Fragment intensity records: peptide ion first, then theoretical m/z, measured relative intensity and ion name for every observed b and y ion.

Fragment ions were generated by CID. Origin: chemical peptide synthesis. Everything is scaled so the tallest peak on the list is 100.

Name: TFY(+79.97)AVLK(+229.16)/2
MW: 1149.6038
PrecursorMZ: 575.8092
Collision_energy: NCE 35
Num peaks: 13
249.12 6 b2
330.24 3 y4^2+
376.28 98 y1
451.75 7 y5^2+
489.36 100 y2
492.15 18 b3
525.29 4 y6^2+
563.19 27 b4
588.43 20 y3
659.47 17 y4
662.26 48 b5
775.34 28 b6
902.49 29 y5

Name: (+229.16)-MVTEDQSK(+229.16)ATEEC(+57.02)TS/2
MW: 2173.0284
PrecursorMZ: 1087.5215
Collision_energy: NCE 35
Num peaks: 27
361.21 21 b1
367.13 2 y3
460.28 19 b2
496.17 3 y4
561.33 13 b3
685.33 4 y10^2+
689.38 37 b8^2+
690.37 19 b4
724.89 14 b9^2+
775.42 5 b10^2+
805.40 100 b5
839.94 14 b11^2+
857.89 5 y13^2+
904.46 9 b12^2+
907.42 8 y14^2+
933.45 66 b6
984.48 48 b13^2+
1020.49 16 b7
1035.00 2 b14^2+
1154.56 12 y8
1241.59 17 y9
1369.65 47 y10
1377.74 12 b8
1448.78 8 b9
1484.67 18 y11
1613.72 3 y12
1714.76 16 y13

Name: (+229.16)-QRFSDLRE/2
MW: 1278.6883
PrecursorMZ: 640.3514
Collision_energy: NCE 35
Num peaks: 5
417.25 78 y3
432.23 1 b5^2+
566.82 23 b7^2+
766.37 2 y6
863.46 100 b5

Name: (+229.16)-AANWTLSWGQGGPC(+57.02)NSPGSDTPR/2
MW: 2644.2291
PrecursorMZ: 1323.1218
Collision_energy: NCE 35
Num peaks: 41
372.24 3 b2
373.22 8 y3
486.29 25 b3
488.25 3 y4
575.28 3 y5
594.26 3 y11^2+
632.30 4 y6
651.28 3 y13^2+
672.37 37 b4
729.35 57 y7
743.82 4 y15^2+
773.41 57 b5
816.38 27 y8
836.86 3 y16^2+
880.38 3 y17^2+
886.50 59 b6
930.43 17 y9
973.53 52 b7
987.44 8 y19^2+
1080.48 9 y20^2+
1090.46 7 y10
1137.50 4 y21^2+
1159.61 23 b8
1173.02 7 y22^2+
1187.51 41 y11
1216.63 35 b9
1244.53 44 y12
1301.55 59 y13
1344.69 35 b10
1401.71 24 b11
1429.61 13 y14
1458.73 28 b12
1486.63 100 y15
1555.79 3 b13
1672.71 43 y16
1715.82 12 b14
1759.75 65 y17
1829.86 21 b15
1872.83 27 y18
1916.89 19 b16
1973.88 24 y19

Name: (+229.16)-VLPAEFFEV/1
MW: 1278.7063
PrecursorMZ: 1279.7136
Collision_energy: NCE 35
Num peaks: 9
442.32 7 b2
541.27 2 y4
610.41 7 b4
739.46 33 b5
838.40 7 y7
886.52 18 b6
951.48 15 y8
1033.59 22 b7
1162.63 100 b8

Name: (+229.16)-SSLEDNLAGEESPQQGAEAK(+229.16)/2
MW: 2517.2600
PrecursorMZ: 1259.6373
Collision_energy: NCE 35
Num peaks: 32
376.28 7 y1
404.23 3 b2
447.31 14 y2
517.32 7 b3
576.36 13 y3
646.36 19 b4
647.39 8 y4
704.41 25 y5
761.39 100 b5
832.47 11 y6
875.43 33 b6
960.53 15 y7
988.51 45 b7
1057.58 87 y8
1059.55 55 b8
1116.57 13 b9
1144.62 56 y9
1245.62 20 b10
1273.66 18 y10
1374.66 48 b11
1402.70 9 y11
1459.72 49 y12
1461.69 37 b12
1530.76 32 y13
1558.74 2 b13
1643.84 10 y14
1686.80 10 b14
1757.89 56 y15
1814.86 12 b15
1871.88 3 b16
1872.91 12 y16
1942.92 7 b17

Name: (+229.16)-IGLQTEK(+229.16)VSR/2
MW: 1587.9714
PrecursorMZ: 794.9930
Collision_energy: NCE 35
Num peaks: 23
262.15 5 y2
343.25 38 b1
361.22 3 y3
400.28 25 b2
424.26 3 y5^2+
474.79 7 y6^2+
513.36 33 b3
595.36 3 y8^2+
614.89 18 b7^2+
623.87 32 y9^2+
641.42 25 b4
664.42 35 b8^2+
707.94 27 b9^2+
718.48 72 y4
847.52 18 y5
871.51 33 b6
948.57 35 y6
1076.63 28 y7
1189.71 13 y8
1228.77 3 b7
1246.73 100 y9
1327.83 12 b8
1414.87 28 b9